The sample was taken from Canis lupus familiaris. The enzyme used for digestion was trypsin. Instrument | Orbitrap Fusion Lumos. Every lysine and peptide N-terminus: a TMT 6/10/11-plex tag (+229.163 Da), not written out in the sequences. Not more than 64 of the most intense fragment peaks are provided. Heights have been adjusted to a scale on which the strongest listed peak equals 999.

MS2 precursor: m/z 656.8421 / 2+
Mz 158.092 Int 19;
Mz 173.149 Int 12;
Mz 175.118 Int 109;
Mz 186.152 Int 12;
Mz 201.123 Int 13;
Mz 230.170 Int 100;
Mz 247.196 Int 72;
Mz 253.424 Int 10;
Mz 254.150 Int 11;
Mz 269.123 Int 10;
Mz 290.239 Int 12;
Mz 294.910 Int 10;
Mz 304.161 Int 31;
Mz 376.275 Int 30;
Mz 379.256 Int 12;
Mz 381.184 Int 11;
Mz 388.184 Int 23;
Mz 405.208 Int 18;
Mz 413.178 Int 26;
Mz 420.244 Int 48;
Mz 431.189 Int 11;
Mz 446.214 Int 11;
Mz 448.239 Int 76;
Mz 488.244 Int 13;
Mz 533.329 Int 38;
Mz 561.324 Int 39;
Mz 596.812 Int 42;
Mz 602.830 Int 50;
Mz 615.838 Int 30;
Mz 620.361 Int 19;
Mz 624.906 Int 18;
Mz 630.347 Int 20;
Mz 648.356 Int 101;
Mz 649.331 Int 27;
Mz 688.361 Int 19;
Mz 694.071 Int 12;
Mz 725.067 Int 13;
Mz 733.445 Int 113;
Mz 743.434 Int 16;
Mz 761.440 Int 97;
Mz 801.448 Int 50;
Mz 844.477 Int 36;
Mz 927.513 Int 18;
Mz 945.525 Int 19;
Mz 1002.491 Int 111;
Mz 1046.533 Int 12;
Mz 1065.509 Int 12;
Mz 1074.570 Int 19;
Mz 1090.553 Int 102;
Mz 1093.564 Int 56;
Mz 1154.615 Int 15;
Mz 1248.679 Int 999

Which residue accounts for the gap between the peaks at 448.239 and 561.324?
Observed 113.085, residue mass 113.084, matched to leucine or isoleucine (L/I).

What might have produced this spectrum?
1) W(+31.99)ISIM(+15.99)TER [90%]

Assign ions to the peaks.
mz,ion
158.092,y1-NH3
175.118,y1
230.170,intact tag
304.161,y2
388.184,y3-NH3
405.208,y3
420.244,a1
448.239,b1
488.244,y4-CH4SO
533.329,a2
561.324,b2
620.361,a3
630.347,b3-H2O
648.356,b3
688.361,y6-CH4SO
733.445,a4
743.434,b4-H2O
761.440,b4
801.448,y7-CH4SO
844.477,b5-CH4SO
945.525,b6-CH4SO
1074.570,b7-CH4SO

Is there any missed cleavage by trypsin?
There are none.

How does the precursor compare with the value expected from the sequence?
The calculated m/z comes out at 656.8421, for an error of +0.1 ppm.